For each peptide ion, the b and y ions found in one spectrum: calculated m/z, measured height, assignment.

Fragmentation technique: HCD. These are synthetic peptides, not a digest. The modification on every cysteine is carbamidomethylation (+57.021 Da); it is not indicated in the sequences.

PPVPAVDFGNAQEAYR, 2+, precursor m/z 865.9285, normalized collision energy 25
175.119	80	y1+
195.113	90	b2+
294.181	999	b3+
338.182	10	y2+
391.234	20	b4+
409.219	100	y3+
462.271	70	b5+
538.262	20	y4+
561.340	130	b6+
666.321	10	y5+
676.366	370	b7+
719.341	599	y13++
737.358	40	y6+
768.876	190	y14++
817.402	260	y15++
823.435	40	b8+
851.401	20	y7+
880.456	20	b9+
908.422	110	y8+
994.499	10	b10+
1055.490	390	y9+
1170.517	210	y10+
1269.586	70	y11+
1322.638	50	b13+
1340.623	50	y12+
1437.676	849	y13+
1536.744	60	y14+
1556.738	20	b15+

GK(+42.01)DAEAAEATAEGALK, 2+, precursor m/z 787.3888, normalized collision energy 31
147.113	60	y1+
228.134	629	b2+
260.197	100	y2+
331.234	60	y3+
343.161	859	b3+
388.255	380	y4+
414.198	240	b4+
517.298	220	y5+
543.241	140	b5+
588.335	250	y6+
614.278	120	b6+
685.315	60	b7+
689.383	290	y7+
760.420	460	y8+
889.463	529	y9+
960.500	859	y10+
1031.537	999	y11+
1160.579	450	y12+
1231.616	330	y13+
1346.643	569	y14+

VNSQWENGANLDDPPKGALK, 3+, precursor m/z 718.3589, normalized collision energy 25
147.113	111	y1+
214.119	407	b2+
301.151	148	b3+
355.732	351	y7++
388.255	55	y4+
413.245	55	y8++
429.209	111	b4+
527.301	37	y10++
584.322	37	y11++
613.403	37	y6+
615.289	55	b5+
619.841	37	y12++
648.351	166	y13++
705.373	314	y14++
710.456	999	y7+
769.894	444	y15++
825.483	92	y8+
862.934	870	y16++
926.963	148	y17++
940.510	111	y9+
970.479	647	y18++
1027.500	92	y19++
1053.594	37	y10+
1167.637	55	y11+
1295.695	37	y13+
1409.738	37	y14+

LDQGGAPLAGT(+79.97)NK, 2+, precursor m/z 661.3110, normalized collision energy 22
147.113	40	y1+
229.118	90	b2+
261.156	40	y2+
357.177	220	b3+
390.686	50	y7++
414.198	90	b4+
471.220	40	b5+
499.191	140	y4+
542.257	400	b6+
547.255	569	y11++
570.228	200	y5+
604.769	180	y12++
752.394	110	b8+
780.365	999	y7+
823.431	100	b9+
851.402	140	y8+
908.424	230	y9+
965.445	559	y10+

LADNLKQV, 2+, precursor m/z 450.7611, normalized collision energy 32
118.086	280	y1+
185.128	999	b2+
246.145	340	y2+
300.155	210	b3+
374.240	819	y3+
414.198	619	b4+
487.324	170	y4+
527.282	230	b5+
601.367	210	y5+
655.377	80	b6+
716.394	619	y6+
783.436	190	b7+
787.431	609	y7+

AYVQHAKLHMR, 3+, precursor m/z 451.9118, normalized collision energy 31
175.119	539	y1+
222.113	60	y3++
235.108	410	b2+
300.150	70	b5++
306.159	160	y2+
378.221	60	y6++
443.218	460	y3+
446.750	909	y7++
510.780	190	y8++
556.302	460	y4+
560.314	999	y9++
641.846	470	y10++
684.397	450	y5+
755.435	729	y6+
892.493	579	y7+
1020.552	40	y8+